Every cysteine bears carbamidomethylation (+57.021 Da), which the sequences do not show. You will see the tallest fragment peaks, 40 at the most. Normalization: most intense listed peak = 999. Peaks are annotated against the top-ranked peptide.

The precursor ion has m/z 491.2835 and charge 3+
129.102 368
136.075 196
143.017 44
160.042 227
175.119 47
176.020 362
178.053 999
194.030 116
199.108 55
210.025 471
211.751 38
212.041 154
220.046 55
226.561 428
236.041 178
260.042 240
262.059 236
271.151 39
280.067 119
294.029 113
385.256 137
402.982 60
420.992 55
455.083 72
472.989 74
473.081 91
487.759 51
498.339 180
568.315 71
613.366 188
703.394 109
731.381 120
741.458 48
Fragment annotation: 175.119 is y1; 385.256 is y3; 498.339 is y4; 613.366 is y5; 741.458 is y6; 271.151 is b2; 568.315 is b5; 731.381 is b6; 487.759 is b8(2+); 136.075 is Y immonium
Peptide candidates:
#1 NRPISYKDLPIR [99%]
Modified residues: none; Molecular formula: C66H110N20O18; Calculated mass: 1470.8307 Da; Error: -1.4 ppm; Intensity explained: 19%; Bond coverage: 7 of 11; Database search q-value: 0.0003; Neutral mass: 1470.829 Da

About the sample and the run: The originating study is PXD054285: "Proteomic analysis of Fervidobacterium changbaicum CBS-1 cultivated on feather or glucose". In terms of species, the sample is from Fervidobacterium changbaicum. Sample conditions: strain: CBS-1; genome: CP026721. Digestion protease: trypsin. The mass spectrometer was Orbitrap Exploris 480.